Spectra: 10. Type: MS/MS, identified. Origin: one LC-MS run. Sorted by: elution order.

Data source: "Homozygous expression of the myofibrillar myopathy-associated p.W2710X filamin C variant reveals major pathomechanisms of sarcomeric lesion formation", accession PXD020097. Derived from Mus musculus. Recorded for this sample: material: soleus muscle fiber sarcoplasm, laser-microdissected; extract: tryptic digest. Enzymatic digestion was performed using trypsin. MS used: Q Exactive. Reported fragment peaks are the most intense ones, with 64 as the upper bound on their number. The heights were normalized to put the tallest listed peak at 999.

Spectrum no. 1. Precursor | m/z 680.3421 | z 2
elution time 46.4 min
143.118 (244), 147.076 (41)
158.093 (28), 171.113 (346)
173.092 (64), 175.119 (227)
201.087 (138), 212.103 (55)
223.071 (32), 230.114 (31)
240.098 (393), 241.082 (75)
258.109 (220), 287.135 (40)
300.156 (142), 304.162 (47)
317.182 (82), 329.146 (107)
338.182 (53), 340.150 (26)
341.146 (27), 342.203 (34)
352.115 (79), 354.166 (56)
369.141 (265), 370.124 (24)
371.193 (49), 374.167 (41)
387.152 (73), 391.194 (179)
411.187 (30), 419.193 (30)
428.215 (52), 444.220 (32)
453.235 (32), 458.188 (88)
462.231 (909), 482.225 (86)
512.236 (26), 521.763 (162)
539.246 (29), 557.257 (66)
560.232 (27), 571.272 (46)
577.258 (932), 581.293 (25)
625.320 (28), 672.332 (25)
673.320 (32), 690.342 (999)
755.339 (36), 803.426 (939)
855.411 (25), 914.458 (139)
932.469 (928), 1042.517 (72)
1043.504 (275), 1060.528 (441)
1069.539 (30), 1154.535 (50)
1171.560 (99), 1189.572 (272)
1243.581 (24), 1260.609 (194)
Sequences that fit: {"VAEQELLDASER": "99%"}
PTMs: none; Chemical formula: C56H94N16O23; Calculated monoisotopic mass: 1358.6678 Da; Share of listed intensity explained: 91%
Fragment annotation: 690.342 = y6; 803.426 = y7; 577.258 = y5; 932.469 = y8; 462.231 = y4; 1060.528 = y9; 240.098 = internal EQ-H2O; 171.113 = b2; 1043.504 = y9-NH3; 1189.572 = y10; 369.141 = internal EQE-H2O; 143.118 = a2; 175.119 = y1; 258.109 = internal EQ; 1260.609 = y11; 391.194 = y3; 521.763 = y9-H2O^2+; 300.156 = b3; 914.458 = y8-H2O; 201.087 = internal AE; 329.146 = internal AEQ; 1171.560 = y10-H2O; 458.188 = internal AEQE; 387.152 = internal EQE; 1042.517 = y9-H2O; 557.257 = b5; 173.092 = internal AE-CO; 428.215 = b4; 371.193 = internal QEL; 304.162 = y2; 374.167 = y3-NH3; 287.135 = y2-NH3; 342.203 = internal LLD; 673.320 = y6-NH3; 444.220 = y4-H2O; 230.114 = internal EQ-CO; 411.187 = b4-NH3; 539.246 = b5-H2O; 158.093 = y1-NH3; 560.232 = y5-NH3; 672.332 = y6-H2O; 1243.581 = y11-NH3

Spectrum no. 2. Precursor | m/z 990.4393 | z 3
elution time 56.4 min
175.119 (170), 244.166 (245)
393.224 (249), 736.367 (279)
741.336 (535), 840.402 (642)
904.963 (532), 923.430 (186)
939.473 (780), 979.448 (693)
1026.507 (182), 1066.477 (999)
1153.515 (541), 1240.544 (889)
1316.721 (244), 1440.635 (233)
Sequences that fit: {"VSHSAC(+57.02)VVVSGTESEAESSSGGELDDAFR": "90%"}
PTMs: carbamidomethylation on C6; Chemical formula: C120H189N35O51S; Calculated monoisotopic mass: 2968.2992 Da; Share of listed intensity explained: 84%
Fragment annotation: 1066.477 = y10; 1240.544 = y12; 939.473 = b9; 979.448 = y9; 840.402 = b8; 1153.515 = y11; 741.336 = b7; 736.367 = y6; 393.224 = y3; 1440.635 = y14; 1026.507 = b10; 175.119 = y1

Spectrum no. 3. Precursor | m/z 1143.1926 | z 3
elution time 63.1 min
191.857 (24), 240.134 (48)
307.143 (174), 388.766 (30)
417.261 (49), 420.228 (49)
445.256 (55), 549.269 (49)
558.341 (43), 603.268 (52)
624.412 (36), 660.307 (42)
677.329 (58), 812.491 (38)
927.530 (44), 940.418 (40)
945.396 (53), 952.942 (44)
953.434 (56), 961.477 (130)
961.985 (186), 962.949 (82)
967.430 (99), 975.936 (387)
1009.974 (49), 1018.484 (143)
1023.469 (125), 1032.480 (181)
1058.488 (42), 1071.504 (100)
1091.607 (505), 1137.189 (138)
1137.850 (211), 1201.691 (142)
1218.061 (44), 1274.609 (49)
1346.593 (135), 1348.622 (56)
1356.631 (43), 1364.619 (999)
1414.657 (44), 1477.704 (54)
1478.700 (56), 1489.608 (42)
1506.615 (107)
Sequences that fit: {"ESEKENYLSEHC(+57.02)PPLHIPGSMSEVQELC(+57.02)K": "90%"}
PTMs: carbamidomethylation on C12 and carbamidomethylation on C28; Chemical formula: C145H227N39O51S3; Calculated monoisotopic mass: 3426.5530 Da; Share of listed intensity explained: 63%
Fragment annotation: 1364.619 = y12; 975.936 = b16^2+; 961.985 = y17^2+ isotope; 1032.480 = b17^2+; 307.143 = y2; 1137.189 = precursor-H2O^3+; 1346.593 = b11; 961.477 = y17^2+; 1023.469 = b17-H2O^2+; 1506.615 = b12; 967.430 = b16-NH3^2+; 677.329 = y5; 1478.700 = y13 isotope; 445.256 = internal PPLH; 1477.704 = y13; 603.268 = b5; 549.269 = y4; 1274.609 = y22^2+; 420.228 = y3; 1218.061 = y21^2+; 558.341 = internal PPLHI; 660.307 = y5-NH3

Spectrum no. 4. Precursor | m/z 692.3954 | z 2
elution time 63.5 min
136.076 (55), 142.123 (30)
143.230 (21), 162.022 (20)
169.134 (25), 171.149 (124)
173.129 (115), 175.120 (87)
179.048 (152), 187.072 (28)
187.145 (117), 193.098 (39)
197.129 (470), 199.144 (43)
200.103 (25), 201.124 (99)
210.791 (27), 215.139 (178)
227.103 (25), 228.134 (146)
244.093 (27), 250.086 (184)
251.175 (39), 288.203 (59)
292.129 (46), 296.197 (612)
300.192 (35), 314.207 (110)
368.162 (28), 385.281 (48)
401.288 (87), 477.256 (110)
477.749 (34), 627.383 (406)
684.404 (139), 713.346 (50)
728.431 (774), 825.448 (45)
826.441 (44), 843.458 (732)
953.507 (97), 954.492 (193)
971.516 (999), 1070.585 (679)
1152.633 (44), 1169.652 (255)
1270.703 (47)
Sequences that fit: {"ITVVQDTPEILR": "99%"}
PTMs: none; Chemical formula: C61H106N16O20; Calculated monoisotopic mass: 1382.7769 Da; Share of listed intensity explained: 87%
Fragment annotation: 971.516 = y8; 728.431 = y6; 843.458 = y7; 1070.585 = y9; 296.197 = b3-H2O; 197.129 = b2-H2O; 627.383 = y5; 1169.652 = y10; 954.492 = y8-NH3; 215.139 = b2; 228.134 = internal VQ; 171.149 = internal VV-CO; 187.145 = a2; 173.129 = internal TV-CO; 477.256 = y8-H2O^2+; 314.207 = b3; 201.124 = internal TV; 953.507 = y8-H2O; 401.288 = y3; 175.120 = y1; 288.203 = y2; 1270.703 = y11; 825.448 = y7-H2O; 1152.633 = y10-NH3; 199.144 = internal VV; 300.192 = internal TVV; 477.749 = y8-NH3^2+; 244.093 = internal QD; 227.103 = internal PE

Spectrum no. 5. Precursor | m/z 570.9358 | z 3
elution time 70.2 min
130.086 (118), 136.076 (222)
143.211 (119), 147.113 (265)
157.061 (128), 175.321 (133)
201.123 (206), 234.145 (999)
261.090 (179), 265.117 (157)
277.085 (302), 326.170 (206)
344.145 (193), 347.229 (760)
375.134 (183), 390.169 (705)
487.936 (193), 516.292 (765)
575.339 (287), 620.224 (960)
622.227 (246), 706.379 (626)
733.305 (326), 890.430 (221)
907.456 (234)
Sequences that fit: {"M(+15.99)EIDDLASNMEVISK": "99%"}
PTMs: oxidation on M1; Chemical formula: C70H119N17O28S2; Calculated monoisotopic mass: 1709.7852 Da; Share of listed intensity explained: 78%
Fragment annotation: 234.145 = y2; 620.224 = b5; 347.229 = y3; 390.169 = b3; 706.379 = y6; 733.305 = b6; 277.085 = b2; 575.339 = y5; 147.113 = y1; 907.456 = y8; 890.430 = y8-NH3; 326.170 = b3-CH4SO; 201.123 = internal IS; 344.145 = internal IDD; 375.134 = internal NME; 261.090 = internal ME; 130.086 = y1-NH3

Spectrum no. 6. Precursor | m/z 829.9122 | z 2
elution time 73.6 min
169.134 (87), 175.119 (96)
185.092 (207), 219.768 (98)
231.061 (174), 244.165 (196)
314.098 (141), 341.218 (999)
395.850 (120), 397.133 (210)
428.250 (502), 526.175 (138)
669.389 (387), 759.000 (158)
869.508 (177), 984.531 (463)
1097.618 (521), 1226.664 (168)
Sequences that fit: {"DDTTELDSLGLASPPK": "99%"}
PTMs: none; Chemical formula: C70H115N17O29; Calculated monoisotopic mass: 1657.8047 Da; Share of listed intensity explained: 81%
Fragment annotation: 341.218 = y3; 1097.618 = y11; 428.250 = y4; 984.531 = y10; 669.389 = y7; 185.092 = internal SP; 244.165 = y2; 869.508 = y9; 231.061 = b2; 1226.664 = y12; 314.098 = b3-H2O

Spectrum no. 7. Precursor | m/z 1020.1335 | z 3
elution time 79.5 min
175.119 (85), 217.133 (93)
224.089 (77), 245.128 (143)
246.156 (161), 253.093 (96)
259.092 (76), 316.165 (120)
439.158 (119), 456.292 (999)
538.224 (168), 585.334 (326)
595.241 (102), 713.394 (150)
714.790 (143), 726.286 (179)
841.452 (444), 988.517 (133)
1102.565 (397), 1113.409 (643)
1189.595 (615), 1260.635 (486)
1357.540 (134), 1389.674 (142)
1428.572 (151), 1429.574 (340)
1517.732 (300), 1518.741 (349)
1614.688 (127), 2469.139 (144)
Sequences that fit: {"DHGEVGMEEEPFALGAEASNFQQEPIAR": "99%"}
PTMs: none; Chemical formula: C131H196N36O47S; Calculated monoisotopic mass: 3057.3774 Da; Share of listed intensity explained: 91%
Fragment annotation: 456.292 = y4; 1113.409 = b10; 1189.595 = y10; 1260.635 = y11; 841.452 = y7; 1102.565 = y9; 1518.741 = y14 isotope; 585.334 = y5; 1517.732 = y14; 726.286 = b7; 538.224 = b5; 246.156 = y2; 1428.572 = b13; 713.394 = y6; 714.790 = b13^2+; 245.128 = internal PF; 1389.674 = y12; 1357.540 = b12; 988.517 = y8; 316.165 = internal PFA; 439.158 = b4; 595.241 = b6; 253.093 = b2; 217.133 = internal PF-CO; 175.119 = y1; 259.092 = internal EE

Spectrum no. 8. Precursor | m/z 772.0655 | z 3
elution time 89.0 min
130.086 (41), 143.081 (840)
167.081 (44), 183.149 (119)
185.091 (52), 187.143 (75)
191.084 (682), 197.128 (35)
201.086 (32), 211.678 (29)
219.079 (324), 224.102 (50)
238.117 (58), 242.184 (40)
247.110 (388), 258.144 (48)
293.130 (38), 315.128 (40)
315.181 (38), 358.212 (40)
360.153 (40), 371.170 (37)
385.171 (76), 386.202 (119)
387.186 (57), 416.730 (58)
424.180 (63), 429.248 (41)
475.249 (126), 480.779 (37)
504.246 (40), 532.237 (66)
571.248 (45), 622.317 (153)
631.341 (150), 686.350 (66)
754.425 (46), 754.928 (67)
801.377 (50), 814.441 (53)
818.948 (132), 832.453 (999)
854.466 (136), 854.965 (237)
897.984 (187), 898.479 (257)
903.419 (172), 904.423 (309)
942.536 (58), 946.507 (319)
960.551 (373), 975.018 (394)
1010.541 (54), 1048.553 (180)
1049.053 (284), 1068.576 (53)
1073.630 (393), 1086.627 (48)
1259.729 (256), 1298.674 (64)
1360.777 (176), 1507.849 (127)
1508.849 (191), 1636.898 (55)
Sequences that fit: {"SMFGPSAEFTSVLKPIFAQEK": "99%"}
PTMs: none; Chemical formula: C107H164N24O31S; Calculated monoisotopic mass: 2313.1715 Da; Share of listed intensity explained: 71%
Fragment annotation: 832.453 = y7; 191.084 = a2; 975.018 = y18^2+; 1073.630 = y9; 960.551 = y8; 219.079 = b2; 946.507 = y17^2+; 1049.053 = y19^2+ isotope; 898.479 = y16^2+ isotope; 1259.729 = y11; 854.965 = y15^2+ isotope; 1508.849 = y13 isotope; 897.984 = y16^2+; 1048.553 = y19^2+; 1360.777 = y12; 622.317 = y5; 854.466 = y15^2+; 818.948 = y14^2+; 1507.849 = y13; 475.249 = y4; 386.202 = y3-H2O; 385.171 = internal PSAE; 754.928 = y13^2+ isotope; 532.237 = internal PSAEF; 686.350 = internal PIFAQE; 942.536 = y8-H2O; 416.730 = y7^2+; 387.186 = y3-NH3; 1636.898 = y14; 814.441 = y7-H2O; 185.091 = internal PS; 258.144 = y2-H2O; 754.425 = y13^2+; 167.081 = internal PS-H2O; 130.086 = y1-NH3; 429.248 = internal PIFA; 358.212 = internal PIF; 242.184 = internal LK; 480.779 = y8^2+; 201.086 = internal AE

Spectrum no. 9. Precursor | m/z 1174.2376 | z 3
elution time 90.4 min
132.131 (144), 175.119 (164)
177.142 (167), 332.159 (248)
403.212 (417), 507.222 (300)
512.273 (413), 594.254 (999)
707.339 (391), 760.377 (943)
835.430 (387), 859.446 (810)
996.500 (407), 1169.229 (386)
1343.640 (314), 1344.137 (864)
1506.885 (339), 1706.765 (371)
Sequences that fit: {"SPFFDIKPVSIDVIAGESADFEC(+57.02)HVTGAQPMR": "90%"}
PTMs: carbamidomethylation on C23; Chemical formula: C156H238N40O49S2; Calculated monoisotopic mass: 3519.6803 Da; Share of listed intensity explained: 83%
Fragment annotation: 594.254 = b5; 760.377 = y7; 1344.137 = y25^2+ isotope; 859.446 = y8; 403.212 = y3; 512.273 = internal PVSID; 996.500 = y9; 707.339 = b6; 835.430 = b7; 1343.640 = y25^2+; 507.222 = internal PFFD; 332.159 = b3; 175.119 = y1

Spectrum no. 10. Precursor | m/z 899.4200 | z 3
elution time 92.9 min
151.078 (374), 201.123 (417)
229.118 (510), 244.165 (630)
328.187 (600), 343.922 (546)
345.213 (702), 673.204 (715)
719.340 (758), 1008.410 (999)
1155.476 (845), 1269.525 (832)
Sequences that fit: {"EVVVSVDDDGVISLNFEC(+57.02)DQMTPK": "90%"}
PTMs: carbamidomethylation on C18; Chemical formula: C114H182N28O43S2; Calculated monoisotopic mass: 2695.2357 Da; Share of listed intensity explained: 79%
Fragment annotation: 1008.410 = y8; 1155.476 = y9; 1269.525 = y10; 719.340 = y6; 345.213 = y3; 244.165 = y2; 328.187 = b3; 229.118 = b2; 201.123 = a2